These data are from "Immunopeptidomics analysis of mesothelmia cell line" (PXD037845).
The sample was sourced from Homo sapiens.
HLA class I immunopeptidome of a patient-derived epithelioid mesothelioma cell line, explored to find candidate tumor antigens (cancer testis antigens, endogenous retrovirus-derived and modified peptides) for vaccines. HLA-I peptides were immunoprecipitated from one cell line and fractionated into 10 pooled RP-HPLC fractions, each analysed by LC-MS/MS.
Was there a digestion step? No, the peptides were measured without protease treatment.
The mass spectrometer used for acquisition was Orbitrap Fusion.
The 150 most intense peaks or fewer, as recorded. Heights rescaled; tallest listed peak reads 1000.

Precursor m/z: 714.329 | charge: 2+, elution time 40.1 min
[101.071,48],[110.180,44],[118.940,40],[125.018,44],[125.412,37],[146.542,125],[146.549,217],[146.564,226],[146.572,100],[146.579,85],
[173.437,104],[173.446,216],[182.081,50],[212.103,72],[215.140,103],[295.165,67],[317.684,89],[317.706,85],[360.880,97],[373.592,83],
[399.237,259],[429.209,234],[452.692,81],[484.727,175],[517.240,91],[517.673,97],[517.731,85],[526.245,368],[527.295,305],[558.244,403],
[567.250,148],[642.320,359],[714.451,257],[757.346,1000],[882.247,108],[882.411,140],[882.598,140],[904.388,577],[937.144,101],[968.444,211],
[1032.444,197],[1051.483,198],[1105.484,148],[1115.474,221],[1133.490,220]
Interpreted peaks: [(182.08, "y1 +Y"), (295.17, "y2 +L"), (399.24, "b3 +REI"), (527.30, "b4 +Q"), (642.32, "b5 +D"), (757.35, "b6 +D"), (904.39, "b7 +M(ox)"), (452.69, "b7++"), (1032.44, "b8 +Q"), (1133.49, "b9 +T"), (567.25, "b9++"), (968.44, "b8-CH4SO"), (1115.47, "b9-H2O"), (558.24, "b9-H2O++"), (215.14, "internal TL"), (101.07, "imm(Q)")]
Suggested sequence: REIQDDM(ox)QTLY
Confidence: 0.99
Modifications: oxidation on M7; Molecular formula: C59H94N16O23S; Share of listed intensity explained: 53%; Cleavages seen: 8 of 10; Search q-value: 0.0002; Observed mass: 1426.643 Da; Order not shown by the fragments: R1-I3